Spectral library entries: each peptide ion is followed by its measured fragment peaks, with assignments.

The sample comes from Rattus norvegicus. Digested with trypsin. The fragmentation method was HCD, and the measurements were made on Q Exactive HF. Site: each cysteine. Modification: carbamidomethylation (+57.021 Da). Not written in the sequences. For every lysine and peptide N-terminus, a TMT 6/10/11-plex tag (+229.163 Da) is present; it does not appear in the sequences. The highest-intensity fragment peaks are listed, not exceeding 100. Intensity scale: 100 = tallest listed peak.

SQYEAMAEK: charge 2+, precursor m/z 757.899
110.072=8
136.075=5 "immonium Y"
156.122=3
173.150=11
175.119=12
175.156=7
176.160=8
188.158=5
217.026=16
229.167=3
230.171=100 "tag ion"
248.181=20
273.213=3
287.191=3
299.061=4
301.209=8
303.223=5
304.296=3
317.204=11 "b1"
331.217=16
345.196=3 "y4-18^2"
367.230=3
376.276=60 "y1"
414.292=8
416.235=3
417.266=4 "a2"
445.262=20 "b2"
473.334=3
505.319=22 "y2"
524.335=3
529.319=18
570.379=4
572.398=7
576.359=12 "y3"
580.331=4 "a3"
605.292=7
608.323=9 "b3"
617.360=3
629.377=4
644.360=3
659.354=4
668.384=15
671.385=3
674.408=7
679.355=3
687.373=3
694.364=7
706.350=3
707.402=17 "y4"
709.371=4 "a4"
712.382=5
717.371=3
724.359=3
724.879=5
725.397=48
725.889=32
728.409=3
729.428=5
730.404=7
734.332=20
734.903=3
735.402=4
735.894=11
736.879=3
737.368=17 "b4"
740.391=3
741.392=4
748.387=11
748.897=36 "precursor-18^2"
749.393=47 "precursor-17^2"
751.733=4
752.089=4
778.439=13 "y5"
779.430=4
781.469=16
782.462=4
808.407=10 "b5"
847.416=14
873.441=3
889.476=3 "y6-18"
907.481=9 "y6"
910.500=6
939.442=10 "b6"
944.480=5
987.571=12
1010.480=17 "b7"
1049.492=3
1057.557=4
1070.543=15 "y7"
1102.577=5
1111.530=3 "a8"
1139.524=22 "b8"
1157.537=8
1184.582=11
1198.585=5 "y8"
1285.632=18
1339.646=6
1340.637=6
1356.668=26
1357.670=62
Assignment confidence: very strong

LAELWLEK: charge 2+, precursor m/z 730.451
101.071=13
102.056=5 "immonium E"
110.072=13
120.081=50
120.090=5
133.044=5
136.076=23
159.092=15 "immonium W"
169.134=5
175.120=10
175.157=5
176.160=6
200.093=6
201.125=5
227.103=16
230.115=6
230.171=87 "tag ion"
271.131=6
276.102=9
304.309=9
315.260=15 "a1"
329.242=6
340.191=6
343.254=32 "b1"
345.203=5
358.174=6
376.276=78 "y1"
376.326=5
414.297=15 "b2"
423.227=8
432.148=5
447.315=34
458.153=9
459.315=5
464.146=5
471.317=9
472.301=8
473.324=19
489.364=11
505.319=20 "y2"
515.343=10 "a3"
518.355=13
519.351=13
523.346=9
543.335=35 "b3"
562.351=7
570.386=9
596.403=8
601.360=17
614.410=44
616.392=5
617.395=20
618.389=47
627.382=7
629.408=5
633.383=9
644.382=20
645.387=100
656.425=19 "b4"
685.455=8
686.449=9
708.723=50
709.055=44
709.397=32
712.480=5
713.487=8
721.949=5 "precursor-17^2"
724.381=5
725.370=8
770.415=6
780.452=14
781.449=15
790.457=7
800.494=11
801.486=5
804.487=18 "y4"
808.488=6
840.510=23
842.507=12 "b5"
870.889=5
880.513=6
903.537=5
917.563=13 "y5"
918.579=5
953.598=12
955.587=8 "b6"
957.506=14
984.024=5
1021.462=5
1021.950=5
1046.625=6 "y6"
1054.650=6
1057.487=5
1084.631=9 "b7"
1117.649=17 "y7"
1230.746=8
1301.775=11
1302.775=25
1303.760=21
1304.780=19
Assignment confidence: very strong

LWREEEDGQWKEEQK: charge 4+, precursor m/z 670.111
102.056=9 "immonium E"
110.072=19
120.081=7
136.075=6
156.122=4
159.092=12 "immonium W"
173.149=4
175.119=8
175.158=5
176.160=6
199.108=4
216.955=8
216.974=15
216.994=10
217.013=5
230.170=54 "tag ion"
248.180=5
304.290=6
343.256=10 "b1"
376.276=25 "y1"
407.740=5 "b4^2"
415.753=6
461.767=5
466.273=4
472.265=13 "b5^2"
486.295=4
492.260=5
504.334=18 "y2"
523.355=5
529.334=7 "b2"
536.787=12 "b6^2"
545.791=10
549.286=6
560.344=14 "y5^2"
570.275=5
593.799=6
594.299=100 "b7^2"
622.816=4 "b8^2"
623.324=6
633.382=16 "y3"
635.336=6
639.349=16 "b11^3"
639.675=5
643.371=6
652.876=5
653.385=22 "y6^2"
653.897=6
658.866=6
660.886=8
661.367=7
665.347=6
665.606=12 "precursor-18^4"
665.858=18 "precursor-17^4"
668.404=10 "b3-17"
672.829=5
682.351=7 "b12^3"
686.836=4 "b9^2"
716.384=5
717.403=8 "y7^2"
725.372=9 "b13^3"
745.417=8
745.924=70 "y8^2"
762.417=13 "y4"
765.886=5
768.049=5 "b14^3"
768.732=5
774.053=6
774.402=6
789.505=5
797.445=9 "b4-17"
803.424=20 "y9^2"
803.940=8
813.461=5
814.469=6 "b4"
816.753=5
817.089=13
822.402=8
834.757=8
840.442=36
840.772=95
851.439=6
855.386=5
867.956=11 "y10^2"
868.454=14 "y10^2 13C"
892.420=6
926.492=10 "b5-17"
926.977=6
928.487=6
932.490=5 "y11^2"
933.504=5
935.494=5
962.559=7
997.500=5
1057.480=5
1109.616=4
1180.675=5
1181.621=16
1187.589=5 "b7"
1335.701=5
2327.715=5
Assignment confidence: very strong

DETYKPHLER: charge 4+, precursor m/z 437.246
102.056=4 "immonium E"
110.072=44 "immonium H"
112.087=8 "immonium R-17"
115.087=3
116.071=5
120.081=4
136.076=83 "immonium Y"
157.125=3
158.092=8 "y1-17"
166.061=3
175.119=51 "y1"
188.160=3
199.180=3
201.097=3
207.124=8 "internal-PH-28"
217.236=5
217.256=8
217.276=5
217.297=4
217.323=3
217.697=3
217.751=14
217.781=4
229.167=4
230.171=100 "tag ion"
235.119=13 "internal-PH"
248.182=4
251.151=4 "internal-HL"
256.141=3
276.678=4
277.656=21 "y4^2"
284.157=3
288.204=3
298.156=3
298.657=3
301.208=5
304.162=8 "y2"
304.311=3
312.690=3
313.244=6
326.183=20 "y5^2"
330.270=8
341.698=3
343.256=5
345.196=12 "b1"
348.204=3 "internal-PHL"
359.241=8
367.230=3
376.276=15
386.262=9
417.248=34 "y3"
422.242=8
425.241=4
430.287=3
430.912=5
431.582=3
432.996=3
443.280=5
446.245=5 "a2"
453.785=3
455.317=4 "internal-KP"
458.309=6
474.242=20 "b2"
475.752=5
477.323=6
482.234=3
487.307=4
497.277=4
504.809=12 "y6^2"
510.769=3
511.272=16
521.328=3 "internal-YK"
530.619=5
531.259=3
534.312=19
547.293=4 "a3"
548.309=53 "b5^2"
553.818=4
554.307=27 "y4"
557.277=10 "b3-18"
567.810=6
568.301=3
575.288=43 "b3"
576.819=7
579.277=4
586.345=4 "y7^2"
591.330=3
651.359=49 "y5"
689.380=4
701.345=5
703.349=4
714.430=5
715.428=8
718.428=8
729.432=4
738.348=4 "b4"
744.444=3
755.377=7
756.370=3
778.381=3
Assignment confidence: very strong